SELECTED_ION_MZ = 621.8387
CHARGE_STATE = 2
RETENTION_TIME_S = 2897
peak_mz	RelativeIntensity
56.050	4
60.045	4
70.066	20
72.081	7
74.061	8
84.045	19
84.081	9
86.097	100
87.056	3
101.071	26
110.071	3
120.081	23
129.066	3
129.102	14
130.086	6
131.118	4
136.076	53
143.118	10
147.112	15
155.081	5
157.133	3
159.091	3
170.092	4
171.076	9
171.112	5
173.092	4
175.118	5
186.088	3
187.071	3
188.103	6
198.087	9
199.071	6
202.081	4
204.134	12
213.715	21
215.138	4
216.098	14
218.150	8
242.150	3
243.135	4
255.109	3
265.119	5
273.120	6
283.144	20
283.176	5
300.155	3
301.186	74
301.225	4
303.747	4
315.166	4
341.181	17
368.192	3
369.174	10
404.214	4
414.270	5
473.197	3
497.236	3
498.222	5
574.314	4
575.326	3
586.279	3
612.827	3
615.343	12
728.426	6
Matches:
  QSGLEISNLPGK (high, 99%)
Intensity explained: 65%
Peak identities: 60.045: S immonium, 70.066: P immonium, 84.045: E-H2O immonium, 84.081: K-NH3 immonium, 86.097: L/I immonium, 87.056: N immonium, 101.071: a1, 129.102: y1-H2O, 130.086: y1-NH3, 143.118: internal GL-CO, 147.112: y1, 155.081: internal PG, 171.112: internal GL, 188.103: a2, 198.087: b2-H2O, 199.071: b2-NH3, 202.081: internal SN, 204.134: y2, 215.138: internal LE-CO, 216.098: b2, 243.135: internal LE, 255.109: b3-H2O, 273.120: b3, 283.176: y3-H2O, 300.155: internal GLE, 301.186: y3, 315.166: internal ISN, 368.192: b4-H2O, 369.174: b4-NH3, 414.270: y4, 497.236: b5-H2O, 498.222: b5-NH3, 612.827: precursor-H2O^2+, 615.343: y6, 728.426: y7

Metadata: The sample derives from Fructobacillus tropaeoli. The enzyme used for digestion was trypsin. Instrument = Q Exactive HF; fragmentation = HCD.